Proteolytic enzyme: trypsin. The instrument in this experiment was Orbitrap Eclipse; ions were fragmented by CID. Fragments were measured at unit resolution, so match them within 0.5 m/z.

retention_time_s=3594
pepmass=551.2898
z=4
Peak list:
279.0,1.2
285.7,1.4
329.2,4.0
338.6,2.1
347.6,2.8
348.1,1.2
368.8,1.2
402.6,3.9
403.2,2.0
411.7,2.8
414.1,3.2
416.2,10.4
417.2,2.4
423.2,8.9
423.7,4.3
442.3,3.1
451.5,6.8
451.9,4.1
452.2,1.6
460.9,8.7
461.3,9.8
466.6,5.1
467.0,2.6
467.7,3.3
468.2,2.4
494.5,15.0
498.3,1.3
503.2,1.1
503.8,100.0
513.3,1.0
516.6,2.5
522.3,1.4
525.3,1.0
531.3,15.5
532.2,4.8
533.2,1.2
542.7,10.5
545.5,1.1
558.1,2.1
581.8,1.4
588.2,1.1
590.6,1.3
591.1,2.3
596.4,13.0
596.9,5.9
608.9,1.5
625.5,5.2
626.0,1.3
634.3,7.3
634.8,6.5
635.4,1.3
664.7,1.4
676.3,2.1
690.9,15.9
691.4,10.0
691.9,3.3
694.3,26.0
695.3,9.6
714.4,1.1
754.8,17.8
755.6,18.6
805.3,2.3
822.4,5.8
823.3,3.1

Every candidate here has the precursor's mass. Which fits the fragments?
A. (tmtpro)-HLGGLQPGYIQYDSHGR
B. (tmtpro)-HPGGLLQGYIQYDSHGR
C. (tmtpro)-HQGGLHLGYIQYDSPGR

C fits best.

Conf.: 0.99
Fragment matches: 503.8 is b(11)^3+, 694.3 is y(6), 754.8 is b(11)^2+, 690.9 is b(10)^2+, 531.3 is y(5), 596.4 is b(13)^3+, 416.2 is y(4), 695.3 is y(6) isotope, 634.3 is b(9)^2+, 822.4 is y(7), 532.2 is y(5) isotope, 329.2 is y(3), 823.3 is y(7) isotope, 442.3 is b(1), 417.2 is y(4) isotope, 805.3 is y(7)-NH3